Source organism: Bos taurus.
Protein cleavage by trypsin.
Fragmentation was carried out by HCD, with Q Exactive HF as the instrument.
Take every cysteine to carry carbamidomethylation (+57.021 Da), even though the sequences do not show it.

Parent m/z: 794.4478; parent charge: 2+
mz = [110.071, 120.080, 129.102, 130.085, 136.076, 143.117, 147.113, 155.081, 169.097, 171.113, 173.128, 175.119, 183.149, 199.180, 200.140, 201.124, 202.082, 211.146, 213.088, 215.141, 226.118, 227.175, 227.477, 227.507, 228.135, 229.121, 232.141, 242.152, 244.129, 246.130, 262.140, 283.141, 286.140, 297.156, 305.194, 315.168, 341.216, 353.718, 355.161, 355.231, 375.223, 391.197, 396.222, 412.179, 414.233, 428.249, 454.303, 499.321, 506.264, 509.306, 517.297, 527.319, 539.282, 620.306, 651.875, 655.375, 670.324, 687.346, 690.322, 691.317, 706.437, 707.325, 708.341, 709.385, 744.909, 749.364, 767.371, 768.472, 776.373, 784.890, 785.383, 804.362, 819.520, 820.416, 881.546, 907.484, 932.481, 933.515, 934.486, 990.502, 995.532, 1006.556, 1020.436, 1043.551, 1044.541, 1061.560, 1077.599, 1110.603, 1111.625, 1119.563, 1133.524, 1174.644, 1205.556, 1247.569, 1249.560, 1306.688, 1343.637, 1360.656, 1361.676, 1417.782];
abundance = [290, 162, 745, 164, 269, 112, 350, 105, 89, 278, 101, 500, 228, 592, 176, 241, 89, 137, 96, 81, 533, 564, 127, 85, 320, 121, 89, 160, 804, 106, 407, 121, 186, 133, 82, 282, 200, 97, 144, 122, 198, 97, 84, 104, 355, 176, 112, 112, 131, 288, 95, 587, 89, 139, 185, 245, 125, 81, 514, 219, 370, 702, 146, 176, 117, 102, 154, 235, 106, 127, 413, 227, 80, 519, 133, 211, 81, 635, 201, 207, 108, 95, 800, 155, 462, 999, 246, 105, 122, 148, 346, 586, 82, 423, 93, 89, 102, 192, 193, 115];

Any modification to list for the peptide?
No modification to report.

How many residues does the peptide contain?
14 residues in total.

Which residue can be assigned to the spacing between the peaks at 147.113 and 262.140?
Difference 115.027, in line with aspartate (D) (residue mass 115.027).

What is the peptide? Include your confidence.
- VADKIQLISNMLDK (0.90)

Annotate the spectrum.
{"129.10": "y1-18", "130.09": "y1-17", "143.12": "a2", "147.11": "y1", "171.11": "b2", "244.13": "y2-18", "262.14": "y2", "286.14": "b3", "315.17": "internal-ADK", "355.23": "internal-IQL", "375.22": "y3", "396.22": "b4-18", "414.23": "b4", "428.25": "internal-ADKI", "499.32": "a5", "506.26": "y4", "509.31": "b5-18", "527.32": "b5", "620.31": "y5", "651.88": "y11(2+)", "655.38": "b6", "690.32": "y6-17", "709.39": "y12(2+)", "744.91": "y13(2+)", "768.47": "b7", "820.42": "y7", "881.55": "b8", "933.52": "y8", "1043.55": "y9-18", "1044.54": "y9-17", "1061.56": "y9", "1174.64": "y10", "1417.78": "y12"}
Further peaks fit a co-eluting peptide: LLLNLSENPAMTDR [z=2] - y1 175.12, b2 227.18, y3 391.20, b4 454.30, y7 804.36, y9 1020.44, y10 1133.52, y11 1247.57, y12 1360.66